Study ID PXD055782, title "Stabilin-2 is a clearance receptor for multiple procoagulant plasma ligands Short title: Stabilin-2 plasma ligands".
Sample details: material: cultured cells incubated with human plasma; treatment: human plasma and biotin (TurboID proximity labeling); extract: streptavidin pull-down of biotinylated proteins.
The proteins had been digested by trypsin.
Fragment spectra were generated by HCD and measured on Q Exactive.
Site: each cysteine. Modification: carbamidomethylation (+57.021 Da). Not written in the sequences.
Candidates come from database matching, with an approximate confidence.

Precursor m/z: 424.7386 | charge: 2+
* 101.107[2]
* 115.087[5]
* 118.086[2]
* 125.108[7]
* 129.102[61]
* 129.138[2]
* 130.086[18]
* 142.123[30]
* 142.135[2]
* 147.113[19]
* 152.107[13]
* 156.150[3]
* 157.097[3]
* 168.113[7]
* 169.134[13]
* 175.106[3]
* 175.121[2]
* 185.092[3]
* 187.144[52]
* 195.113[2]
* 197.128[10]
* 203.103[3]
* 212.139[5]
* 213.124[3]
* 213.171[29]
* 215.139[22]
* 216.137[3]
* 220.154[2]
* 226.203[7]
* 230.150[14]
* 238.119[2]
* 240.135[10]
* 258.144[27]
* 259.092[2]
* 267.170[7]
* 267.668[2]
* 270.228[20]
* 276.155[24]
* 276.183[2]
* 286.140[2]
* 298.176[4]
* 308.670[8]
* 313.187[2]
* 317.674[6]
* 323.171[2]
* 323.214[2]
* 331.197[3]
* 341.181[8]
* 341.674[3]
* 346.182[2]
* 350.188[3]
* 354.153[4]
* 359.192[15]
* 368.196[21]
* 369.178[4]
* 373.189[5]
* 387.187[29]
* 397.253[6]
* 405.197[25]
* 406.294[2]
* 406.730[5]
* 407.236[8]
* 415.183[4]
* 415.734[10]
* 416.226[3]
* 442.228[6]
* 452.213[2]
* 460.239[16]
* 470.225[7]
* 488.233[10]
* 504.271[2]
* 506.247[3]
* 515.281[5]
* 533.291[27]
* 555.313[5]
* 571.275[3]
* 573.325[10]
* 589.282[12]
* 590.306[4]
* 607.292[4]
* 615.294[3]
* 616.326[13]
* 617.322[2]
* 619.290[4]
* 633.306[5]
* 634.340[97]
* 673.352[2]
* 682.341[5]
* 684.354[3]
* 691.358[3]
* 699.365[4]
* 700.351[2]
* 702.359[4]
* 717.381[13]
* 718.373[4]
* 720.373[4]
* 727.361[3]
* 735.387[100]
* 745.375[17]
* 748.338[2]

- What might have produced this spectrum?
  LTTKEEK 99%

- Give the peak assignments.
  {"Imm-K": 101.107, "y(1)-H2O": 129.102, "y(1)-NH3": 130.086, "y(1)": 147.113, "int. TT-CO": 175.106, "int. TT-H2O": 185.092, "a(2)": 187.144, "b(2)-H2O": 197.128, "int. TT": 203.103, "int. TK-H2O": 212.139, "b(2)": 215.139, "int. TK": 230.150, "y(2)-H2O": 258.144, "int. EE": 259.092, "y(2)": 276.155, "b(3)-H2O": 298.176, "y(5)-H2O++": 308.670, "int. TTK-H2O": 313.187, "y(5)++": 317.674, "int. TTK": 331.197, "y(6)-H2O++": 359.192, "y(6)++": 368.196, "y(3)-H2O": 387.187, "y(3)": 405.197, "precursor-H2O++": 415.734, "precursor-NH3++": 416.226, "int. TTKE": 460.239, "int. TKEE": 488.233, "y(4)-H2O": 515.281, "y(4)": 533.291, "b(5)-H2O": 555.313, "b(5)": 573.325, "y(5)-H2O": 616.326, "y(5)": 634.340, "b(6)-H2O": 684.354, "b(6)": 702.359, "y(6)-H2O": 717.381, "y(6)": 735.387}

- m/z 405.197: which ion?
  m/z 405.197, ion y(3), the last 3 residues (EEK), charge 1+.

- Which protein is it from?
  E3 ubiquitin-protein ligase RBBP6 (RBBP6, Q7Z6E9), residues 1123 to 1129.

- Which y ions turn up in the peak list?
  y1, y2, y3, y4, y5 and y6.

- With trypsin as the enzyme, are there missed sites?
  1, located after K4.